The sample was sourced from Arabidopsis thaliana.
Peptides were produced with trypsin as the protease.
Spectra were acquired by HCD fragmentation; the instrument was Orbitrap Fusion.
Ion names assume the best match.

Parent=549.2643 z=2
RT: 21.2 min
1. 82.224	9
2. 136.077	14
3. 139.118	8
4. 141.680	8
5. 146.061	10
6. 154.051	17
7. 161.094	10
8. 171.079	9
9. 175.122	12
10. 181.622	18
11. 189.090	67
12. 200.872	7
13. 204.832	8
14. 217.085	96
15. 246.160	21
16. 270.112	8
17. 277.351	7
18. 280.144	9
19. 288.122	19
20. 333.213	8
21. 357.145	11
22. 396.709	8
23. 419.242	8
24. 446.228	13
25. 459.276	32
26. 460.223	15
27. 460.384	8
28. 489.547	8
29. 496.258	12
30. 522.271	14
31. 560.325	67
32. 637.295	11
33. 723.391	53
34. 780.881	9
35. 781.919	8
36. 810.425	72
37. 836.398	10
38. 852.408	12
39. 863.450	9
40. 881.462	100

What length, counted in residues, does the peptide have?
10 amino acid residues.

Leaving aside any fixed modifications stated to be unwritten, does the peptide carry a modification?
Modifications to report: none.

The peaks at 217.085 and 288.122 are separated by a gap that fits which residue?
Here the gap is 71.037, a match for alanine (A) with its residue mass of 71.037.

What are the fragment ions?
ion	m/z
y(1)	175.122
y(4)	459.276
y(5)	560.325
y(6)	723.391
y(7)	810.425
y(8)	881.462
b(2)	217.085
b(3)	288.122
y(7)-H2O^2	396.709
y(8)-H2O	863.450
b(3)-H2O	270.112
b(4)-H2O	357.145
a(2)	189.090
imm(Y)	136.077

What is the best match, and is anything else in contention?
SEASYTGVQR (confident)

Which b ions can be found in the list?
b2 and b3.

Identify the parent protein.
Probable galacturonosyltransferase 7 (GAUT7, Q9ZVI7), residues 136 to 145; number of other genes with the same peptide: 3.